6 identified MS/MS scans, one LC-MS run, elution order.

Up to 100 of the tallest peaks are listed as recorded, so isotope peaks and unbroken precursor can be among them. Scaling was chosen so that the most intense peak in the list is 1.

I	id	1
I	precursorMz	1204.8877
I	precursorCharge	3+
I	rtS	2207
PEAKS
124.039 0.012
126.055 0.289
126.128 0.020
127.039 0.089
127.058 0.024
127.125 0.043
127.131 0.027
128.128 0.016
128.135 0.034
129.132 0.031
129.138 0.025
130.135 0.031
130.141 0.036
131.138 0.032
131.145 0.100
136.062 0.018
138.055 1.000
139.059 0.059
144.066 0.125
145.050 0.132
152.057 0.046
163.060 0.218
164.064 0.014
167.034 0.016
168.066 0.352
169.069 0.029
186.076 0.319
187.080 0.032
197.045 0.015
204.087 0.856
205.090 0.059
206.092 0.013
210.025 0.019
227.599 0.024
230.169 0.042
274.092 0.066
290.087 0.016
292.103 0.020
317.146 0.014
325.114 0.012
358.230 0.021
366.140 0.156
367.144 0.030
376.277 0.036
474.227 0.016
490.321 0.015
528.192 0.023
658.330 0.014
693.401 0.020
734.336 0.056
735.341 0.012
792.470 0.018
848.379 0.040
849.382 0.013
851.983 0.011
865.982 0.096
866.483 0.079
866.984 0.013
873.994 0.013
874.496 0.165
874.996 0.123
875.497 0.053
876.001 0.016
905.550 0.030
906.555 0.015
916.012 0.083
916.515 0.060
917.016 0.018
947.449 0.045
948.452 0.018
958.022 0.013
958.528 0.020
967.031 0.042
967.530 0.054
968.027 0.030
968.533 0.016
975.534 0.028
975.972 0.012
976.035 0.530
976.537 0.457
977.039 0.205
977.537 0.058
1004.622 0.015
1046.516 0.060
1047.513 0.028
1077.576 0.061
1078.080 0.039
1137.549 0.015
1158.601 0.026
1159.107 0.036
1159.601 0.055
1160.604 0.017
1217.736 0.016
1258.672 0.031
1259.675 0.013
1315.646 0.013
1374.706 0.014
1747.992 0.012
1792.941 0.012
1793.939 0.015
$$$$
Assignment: [TMT6plex]-QTC[Carbamidomethyl]DNVVIVNK[TMT6plex], glycosylated (about 1865 Da of glycan, composition uncertain)
P(correct): 90%
Other candidates: none
Observed mass: 3611.641 Da
Matched peaks: reporter ion = 126.13 | reporter ion = 127.13 | reporter ion = 127.13 | reporter ion = 128.13 | reporter ion = 128.14 | reporter ion = 129.13 | reporter ion = 129.14 | reporter ion = 130.14 | reporter ion = 130.14 | reporter ion = 131.14 | reporter ion = 131.15 | HexNAc fragment = 138.06 | HexNAc fragment isotope = 139.06 | HexNAc fragment = 144.07 | HexNAc-2H2O = 168.07 | HexNAc-2H2O isotope = 169.07 | HexNAc-H2O = 186.08 | HexNAc-H2O isotope = 187.08 | HexNAc = 204.09 | HexNAc isotope = 205.09 | HexNAc 2nd isotope = 206.09 | intact tag = 230.17 | b1 = 358.23 | HexHexNAc = 366.14 | HexHexNAc isotope = 367.14 | y1 = 376.28 | y2 = 490.32 | Hex2HexNAc = 528.19 | b4 = 734.34 | b4 isotope = 735.34 | b5 = 848.38 | b5 isotope = 849.38 | Y0^2+ = 874.50 | Y0^2+ isotope = 875.00 | Y0^2+ 2nd isotope = 875.50 | Y0^2+ 3rd isotope = 876.00 | b6 = 947.45 | b6 isotope = 948.45 | Y1^2+ = 976.04 | Y1^2+ isotope = 976.54 | Y1^2+ 2nd isotope = 977.04 | Y1^2+ 3rd isotope = 977.54 | b7 = 1046.52 | b7 isotope = 1047.51 | Y2^2+ = 1077.58 | Y2^2+ isotope = 1078.08 | Y3^2+ = 1158.60 | Y3^2+ isotope = 1159.11 | Y3^2+ 2nd isotope = 1159.60 | b9 = 1258.67 | b9 isotope = 1259.68 | Y0 = 1747.99

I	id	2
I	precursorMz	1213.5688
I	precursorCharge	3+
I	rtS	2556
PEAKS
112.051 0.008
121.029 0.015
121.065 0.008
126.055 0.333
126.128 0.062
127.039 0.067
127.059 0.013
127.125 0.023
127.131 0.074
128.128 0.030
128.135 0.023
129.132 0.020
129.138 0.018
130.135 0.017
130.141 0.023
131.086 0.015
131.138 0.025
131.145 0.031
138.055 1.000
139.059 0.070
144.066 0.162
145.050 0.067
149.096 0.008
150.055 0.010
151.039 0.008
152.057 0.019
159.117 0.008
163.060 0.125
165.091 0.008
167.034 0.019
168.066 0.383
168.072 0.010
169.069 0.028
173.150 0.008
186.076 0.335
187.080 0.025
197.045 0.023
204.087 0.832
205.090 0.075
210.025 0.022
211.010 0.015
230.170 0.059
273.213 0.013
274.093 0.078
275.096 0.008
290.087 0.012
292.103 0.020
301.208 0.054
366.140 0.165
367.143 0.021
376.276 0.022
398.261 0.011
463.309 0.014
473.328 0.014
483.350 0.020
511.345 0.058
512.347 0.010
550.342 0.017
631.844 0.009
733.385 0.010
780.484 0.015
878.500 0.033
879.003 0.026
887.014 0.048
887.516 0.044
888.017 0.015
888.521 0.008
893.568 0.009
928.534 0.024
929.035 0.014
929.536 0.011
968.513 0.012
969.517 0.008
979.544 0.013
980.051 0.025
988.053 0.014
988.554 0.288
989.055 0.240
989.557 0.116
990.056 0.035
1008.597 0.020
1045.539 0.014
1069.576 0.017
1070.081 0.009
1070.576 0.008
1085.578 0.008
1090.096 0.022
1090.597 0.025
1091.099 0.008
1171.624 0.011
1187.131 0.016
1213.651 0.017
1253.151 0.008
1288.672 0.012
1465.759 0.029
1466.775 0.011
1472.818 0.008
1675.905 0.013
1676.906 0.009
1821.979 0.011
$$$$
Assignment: [TMT6plex]-APIPTALDTNSSK[TMT6plex] plus an N-glycan near 1865 Da; its composition is open, taking the precursor as the M+1 isotope peak
P(correct): 90%
Other candidates: none
Observed mass: 3637.685 Da
Matched peaks: reporter ion = 126.13 | reporter ion = 127.13 | reporter ion = 127.13 | reporter ion = 128.13 | reporter ion = 128.14 | reporter ion = 129.13 | reporter ion = 129.14 | reporter ion = 130.14 | reporter ion = 130.14 | reporter ion = 131.14 | reporter ion = 131.15 | HexNAc fragment = 138.06 | HexNAc fragment isotope = 139.06 | HexNAc fragment = 144.07 | HexNAc-2H2O = 168.07 | HexNAc-2H2O isotope = 169.07 | HexNAc-H2O = 186.08 | HexNAc-H2O isotope = 187.08 | HexNAc = 204.09 | HexNAc isotope = 205.09 | intact tag = 230.17 | a1 = 273.21 | b1 = 301.21 | HexHexNAc = 366.14 | HexHexNAc isotope = 367.14 | y1 = 376.28 | b2 = 398.26 | y2 = 463.31 | a3 = 483.35 | b3 = 511.35 | b3 isotope = 512.35 | y3 = 550.34 | b6 = 780.48 | Y0^2+ = 887.01 | Y0^2+ isotope = 887.52 | Y0^2+ 2nd isotope = 888.02 | Y0^2+ 3rd isotope = 888.52 | Y1^2+ = 988.55 | Y1^2+ isotope = 989.06 | Y1^2+ 2nd isotope = 989.56 | Y1^2+ 3rd isotope = 990.06 | b8 = 1008.60 | Y2^2+ = 1090.10 | Y2^2+ isotope = 1090.60 | Y2^2+ 2nd isotope = 1091.10

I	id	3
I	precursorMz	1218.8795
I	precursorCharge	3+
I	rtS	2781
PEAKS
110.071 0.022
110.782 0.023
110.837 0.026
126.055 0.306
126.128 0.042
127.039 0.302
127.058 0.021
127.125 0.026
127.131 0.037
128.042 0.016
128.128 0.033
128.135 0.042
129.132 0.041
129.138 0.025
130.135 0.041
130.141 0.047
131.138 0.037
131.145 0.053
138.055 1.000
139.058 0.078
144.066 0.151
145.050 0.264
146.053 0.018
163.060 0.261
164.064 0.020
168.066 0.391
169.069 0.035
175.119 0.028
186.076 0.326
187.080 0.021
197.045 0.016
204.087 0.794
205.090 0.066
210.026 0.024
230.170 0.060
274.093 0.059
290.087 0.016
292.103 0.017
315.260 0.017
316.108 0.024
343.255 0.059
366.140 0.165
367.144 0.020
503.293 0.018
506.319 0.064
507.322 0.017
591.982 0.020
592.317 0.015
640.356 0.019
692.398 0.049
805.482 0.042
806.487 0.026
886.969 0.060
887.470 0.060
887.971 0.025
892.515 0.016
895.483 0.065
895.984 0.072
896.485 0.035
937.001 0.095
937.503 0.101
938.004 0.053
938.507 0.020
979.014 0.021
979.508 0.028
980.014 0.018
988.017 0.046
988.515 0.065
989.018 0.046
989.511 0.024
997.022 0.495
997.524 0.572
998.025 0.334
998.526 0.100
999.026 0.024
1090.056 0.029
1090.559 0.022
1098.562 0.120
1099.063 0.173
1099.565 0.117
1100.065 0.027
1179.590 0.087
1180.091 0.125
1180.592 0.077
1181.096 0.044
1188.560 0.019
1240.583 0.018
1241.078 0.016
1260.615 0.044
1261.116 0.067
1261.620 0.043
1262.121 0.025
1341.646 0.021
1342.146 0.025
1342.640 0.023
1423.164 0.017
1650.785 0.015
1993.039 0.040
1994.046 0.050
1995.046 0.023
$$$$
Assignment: [TMT6plex]-LYWISSGNHTINR with an N-glycan of about 1865 Da, composition not settled
P(correct): 90%
Other candidates: none
Observed mass: 3653.617 Da
Matched peaks: Imm-H = 110.07 | reporter ion = 126.13 | reporter ion = 127.13 | reporter ion = 127.13 | reporter ion = 128.13 | reporter ion = 128.14 | reporter ion = 129.13 | reporter ion = 129.14 | reporter ion = 130.14 | reporter ion = 130.14 | reporter ion = 131.14 | reporter ion = 131.15 | HexNAc fragment = 138.06 | HexNAc fragment isotope = 139.06 | HexNAc fragment = 144.07 | HexNAc-2H2O = 168.07 | HexNAc-2H2O isotope = 169.07 | y1 = 175.12 | HexNAc-H2O = 186.08 | HexNAc-H2O isotope = 187.08 | HexNAc = 204.09 | HexNAc isotope = 205.09 | intact tag = 230.17 | a1 = 315.26 | b1 = 343.26 | HexHexNAc = 366.14 | HexHexNAc isotope = 367.14 | y4 = 503.29 | b2 = 506.32 | b2 isotope = 507.32 | y5 = 640.36 | b3 = 692.40 | b4 = 805.48 | b4 isotope = 806.49 | b5 = 892.52 | Y0^2+ = 895.48 | Y0^2+ isotope = 895.98 | Y0^2+ 2nd isotope = 896.49 | Y1^2+ = 997.02 | Y1^2+ isotope = 997.52 | Y1^2+ 2nd isotope = 998.03 | Y1^2+ 3rd isotope = 998.53 | y10 = 1098.56 | y10 isotope = 1099.57 | Y3^2+ = 1179.59 | Y3^2+ isotope = 1180.09 | Y3^2+ 2nd isotope = 1180.59 | Y3^2+ 3rd isotope = 1181.10 | Y4^2+ = 1260.62 | Y4^2+ isotope = 1261.12 | Y4^2+ 2nd isotope = 1261.62 | Y4^2+ 3rd isotope = 1262.12 | Y5^2+ = 1341.65 | Y5^2+ isotope = 1342.15 | Y5^2+ 2nd isotope = 1342.64 | Y1 = 1993.04 | Y1 isotope = 1994.05 | Y1 2nd isotope = 1995.05

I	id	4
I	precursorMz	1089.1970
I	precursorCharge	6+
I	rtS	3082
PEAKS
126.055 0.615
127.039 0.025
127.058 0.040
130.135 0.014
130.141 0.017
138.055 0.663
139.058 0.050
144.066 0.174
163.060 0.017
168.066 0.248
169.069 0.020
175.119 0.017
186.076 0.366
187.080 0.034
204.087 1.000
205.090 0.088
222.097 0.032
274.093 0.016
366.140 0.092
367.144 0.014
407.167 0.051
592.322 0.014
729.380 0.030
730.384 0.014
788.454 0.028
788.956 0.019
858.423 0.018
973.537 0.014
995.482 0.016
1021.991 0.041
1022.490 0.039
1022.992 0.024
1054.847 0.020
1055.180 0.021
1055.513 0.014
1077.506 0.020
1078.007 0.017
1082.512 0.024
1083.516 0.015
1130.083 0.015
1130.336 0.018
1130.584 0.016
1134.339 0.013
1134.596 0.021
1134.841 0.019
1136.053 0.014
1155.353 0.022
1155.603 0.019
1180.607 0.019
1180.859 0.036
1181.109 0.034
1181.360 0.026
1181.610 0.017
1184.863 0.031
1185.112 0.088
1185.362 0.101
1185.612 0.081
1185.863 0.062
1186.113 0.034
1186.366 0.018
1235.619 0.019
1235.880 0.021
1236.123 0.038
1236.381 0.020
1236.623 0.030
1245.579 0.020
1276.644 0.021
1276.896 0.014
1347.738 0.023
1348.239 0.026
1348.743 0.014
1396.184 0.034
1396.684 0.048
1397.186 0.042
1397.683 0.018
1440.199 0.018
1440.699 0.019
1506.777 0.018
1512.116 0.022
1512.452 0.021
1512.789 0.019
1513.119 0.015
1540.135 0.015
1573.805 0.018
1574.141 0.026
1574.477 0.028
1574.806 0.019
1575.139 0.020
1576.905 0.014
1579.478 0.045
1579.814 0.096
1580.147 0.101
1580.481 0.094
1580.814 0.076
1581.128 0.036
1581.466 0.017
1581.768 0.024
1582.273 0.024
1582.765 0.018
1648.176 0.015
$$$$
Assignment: [TMT6plex]-TK[TMT6plex]LENITNPWSPSHSLVQPTLEQTQYSHEHQAAFR carrying about 1997 Da of N-glycan of unsettled composition
P(correct): 90%
Other candidates: none
Observed mass: 6529.138 Da
Matched peaks: reporter ion = 130.14 | reporter ion = 130.14 | HexNAc fragment = 138.06 | HexNAc fragment isotope = 139.06 | HexNAc fragment = 144.07 | HexNAc-2H2O = 168.07 | HexNAc-2H2O isotope = 169.07 | y1 = 175.12 | HexNAc-H2O = 186.08 | HexNAc-H2O isotope = 187.08 | HexNAc = 204.09 | HexNAc isotope = 205.09 | HexHexNAc = 366.14 | HexHexNAc isotope = 367.14 | y5 = 592.32 | y6 = 729.38 | y6 isotope = 730.38 | y7 = 858.42 | y8 = 995.48 | y17^2+ = 1021.99 | y17^2+ isotope = 1022.49 | y17^2+ 2nd isotope = 1022.99 | y18-17^2+ = 1077.51 | y18-17^2+ isotope = 1078.01 | y9 = 1082.51 | y9 isotope = 1083.52 | Y1^4+ = 1184.86 | Y1^4+ isotope = 1185.11 | Y1^4+ 2nd isotope = 1185.36 | Y1^4+ 3rd isotope = 1185.61 | y21^2+ = 1235.62 | y21^2+ isotope = 1236.12 | y21^2+ 2nd isotope = 1236.62 | y10 = 1245.58 | y24^2+ = 1396.18 | y24^2+ isotope = 1396.68 | y24^2+ 2nd isotope = 1397.19 | y24^2+ 3rd isotope = 1397.68 | Y1^3+ = 1579.48 | Y1^3+ isotope = 1579.81 | Y1^3+ 2nd isotope = 1580.15 | Y1^3+ 3rd isotope = 1580.48

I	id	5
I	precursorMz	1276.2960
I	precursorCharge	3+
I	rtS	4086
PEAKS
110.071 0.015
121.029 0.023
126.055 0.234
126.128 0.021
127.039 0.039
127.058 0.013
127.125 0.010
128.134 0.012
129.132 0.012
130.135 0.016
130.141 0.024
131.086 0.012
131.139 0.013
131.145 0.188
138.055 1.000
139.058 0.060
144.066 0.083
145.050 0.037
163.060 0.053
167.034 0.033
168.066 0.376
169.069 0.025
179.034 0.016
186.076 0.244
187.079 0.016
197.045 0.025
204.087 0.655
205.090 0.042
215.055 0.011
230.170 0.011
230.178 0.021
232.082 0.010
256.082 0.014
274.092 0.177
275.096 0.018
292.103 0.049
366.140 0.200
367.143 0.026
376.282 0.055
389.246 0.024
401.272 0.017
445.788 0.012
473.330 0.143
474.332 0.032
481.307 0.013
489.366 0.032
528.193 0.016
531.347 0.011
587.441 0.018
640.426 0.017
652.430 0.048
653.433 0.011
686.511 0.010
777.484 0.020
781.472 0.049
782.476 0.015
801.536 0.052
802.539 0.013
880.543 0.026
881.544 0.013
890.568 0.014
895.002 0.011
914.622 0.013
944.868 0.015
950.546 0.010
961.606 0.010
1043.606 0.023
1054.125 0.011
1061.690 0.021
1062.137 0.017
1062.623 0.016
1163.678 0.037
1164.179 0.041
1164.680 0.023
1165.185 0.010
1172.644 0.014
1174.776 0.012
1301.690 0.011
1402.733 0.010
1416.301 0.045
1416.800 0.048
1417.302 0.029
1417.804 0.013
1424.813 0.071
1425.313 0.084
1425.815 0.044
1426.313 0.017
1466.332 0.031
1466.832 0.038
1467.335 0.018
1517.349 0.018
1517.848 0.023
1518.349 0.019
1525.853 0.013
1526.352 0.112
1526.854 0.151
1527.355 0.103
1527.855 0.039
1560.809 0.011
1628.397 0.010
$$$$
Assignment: [TMT6plex]-LSPIHIALNFSLDPK[TMT6plex], glycosylated (about 1703 Da of glycan, composition uncertain), taking the precursor as the M+1 isotope peak
P(correct): 90%
Other candidates: none
Observed mass: 3825.866 Da
Matched peaks: Imm-H = 110.07 | reporter ion = 126.13 | reporter ion = 127.13 | reporter ion = 128.13 | reporter ion = 129.13 | reporter ion = 130.14 | reporter ion = 130.14 | reporter ion = 131.14 | reporter ion = 131.15 | HexNAc fragment = 138.06 | HexNAc fragment isotope = 139.06 | HexNAc fragment = 144.07 | HexNAc-2H2O = 168.07 | HexNAc-2H2O isotope = 169.07 | HexNAc-H2O = 186.08 | HexNAc-H2O isotope = 187.08 | HexNAc = 204.09 | HexNAc isotope = 205.09 | intact tag = 230.17 | HexHexNAc = 366.14 | HexHexNAc isotope = 367.14 | b5^2+ = 389.25 | b6^2+ = 445.79 | y2 = 473.33 | y2 isotope = 474.33 | b7^2+ = 481.31 | Hex2HexNAc = 528.19 | b4 = 640.43 | b5 = 777.48 | b6 = 890.57 | Y0^2+ = 1062.14 | Y1^2+ = 1163.68 | Y1^2+ isotope = 1164.18 | Y1^2+ 2nd isotope = 1164.68 | Y1^2+ 3rd isotope = 1165.19

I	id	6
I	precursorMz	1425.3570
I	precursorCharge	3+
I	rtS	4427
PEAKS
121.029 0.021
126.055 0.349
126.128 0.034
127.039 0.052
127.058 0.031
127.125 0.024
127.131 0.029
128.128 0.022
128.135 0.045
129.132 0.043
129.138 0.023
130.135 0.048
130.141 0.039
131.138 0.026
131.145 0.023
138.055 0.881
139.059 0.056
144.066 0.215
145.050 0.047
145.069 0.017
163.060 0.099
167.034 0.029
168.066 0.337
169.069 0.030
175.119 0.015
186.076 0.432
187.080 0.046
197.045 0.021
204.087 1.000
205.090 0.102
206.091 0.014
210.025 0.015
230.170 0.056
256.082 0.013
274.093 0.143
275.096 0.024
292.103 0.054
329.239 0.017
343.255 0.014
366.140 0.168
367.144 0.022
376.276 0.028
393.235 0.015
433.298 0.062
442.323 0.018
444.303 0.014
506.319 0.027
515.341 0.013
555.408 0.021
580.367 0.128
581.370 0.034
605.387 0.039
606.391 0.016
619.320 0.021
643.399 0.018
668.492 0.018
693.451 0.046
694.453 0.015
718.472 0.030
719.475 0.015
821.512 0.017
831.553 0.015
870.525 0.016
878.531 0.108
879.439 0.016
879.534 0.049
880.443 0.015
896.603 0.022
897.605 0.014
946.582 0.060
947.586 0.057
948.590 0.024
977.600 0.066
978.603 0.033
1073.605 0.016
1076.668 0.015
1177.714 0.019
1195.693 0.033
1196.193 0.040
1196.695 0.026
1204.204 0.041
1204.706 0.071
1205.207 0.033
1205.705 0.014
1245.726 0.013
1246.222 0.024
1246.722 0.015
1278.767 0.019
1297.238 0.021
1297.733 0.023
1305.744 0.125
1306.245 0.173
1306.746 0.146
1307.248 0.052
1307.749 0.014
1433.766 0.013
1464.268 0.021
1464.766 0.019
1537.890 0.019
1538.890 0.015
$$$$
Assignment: [TMT6plex]-LTAQNITSATTVVGQIFGK[TMT6plex], glycosylated (about 1865 Da of glycan, composition uncertain), taking the precursor as the M+2 isotope peak
P(correct): 90%
Other candidates: none
Observed mass: 4273.049 Da
Matched peaks: reporter ion = 126.13 | reporter ion = 127.13 | reporter ion = 127.13 | reporter ion = 128.13 | reporter ion = 128.14 | reporter ion = 129.13 | reporter ion = 129.14 | reporter ion = 130.14 | reporter ion = 130.14 | reporter ion = 131.14 | reporter ion = 131.15 | HexNAc fragment = 138.06 | HexNAc fragment isotope = 139.06 | HexNAc fragment = 144.07 | HexNAc fragment isotope = 145.07 | HexNAc-2H2O = 168.07 | HexNAc-2H2O isotope = 169.07 | HexNAc-H2O = 186.08 | HexNAc-H2O isotope = 187.08 | HexNAc = 204.09 | HexNAc isotope = 205.09 | HexNAc 2nd isotope = 206.09 | intact tag = 230.17 | b1 = 343.26 | HexHexNAc = 366.14 | HexHexNAc isotope = 367.14 | y1 = 376.28 | y2 = 433.30 | b2 = 444.30 | b3 = 515.34 | y3 = 580.37 | y3 isotope = 581.37 | b4 = 643.40 | y4 = 693.45 | y4 isotope = 694.45 | y5 = 821.51 | b6 = 870.53 | y6 = 878.53 | y6 isotope = 879.53 | y7 = 977.60 | y7 isotope = 978.60 | y8 = 1076.67 | y9 = 1177.71 | Y0^2+ = 1204.20 | Y0^2+ isotope = 1204.71 | Y0^2+ 2nd isotope = 1205.21 | Y0^2+ 3rd isotope = 1205.71 | y10 = 1278.77 | Y1^2+ = 1305.74 | Y1^2+ isotope = 1306.25 | Y1^2+ 2nd isotope = 1306.75 | Y1^2+ 3rd isotope = 1307.25 | y13 = 1537.89 | y13 isotope = 1538.89

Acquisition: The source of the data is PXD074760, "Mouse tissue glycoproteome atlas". The sample comes from Mus musculus. Sample details: strain: C57BL/6N; material: small intestine; extract: glycopeptide enriched (ZIC-HILIC); sex: 5 male and 5 female mice plus pooled reference in one TMT set. Proteins were proteolysed with trypsin. Acquisition: HCD on Orbitrap Exploris 240.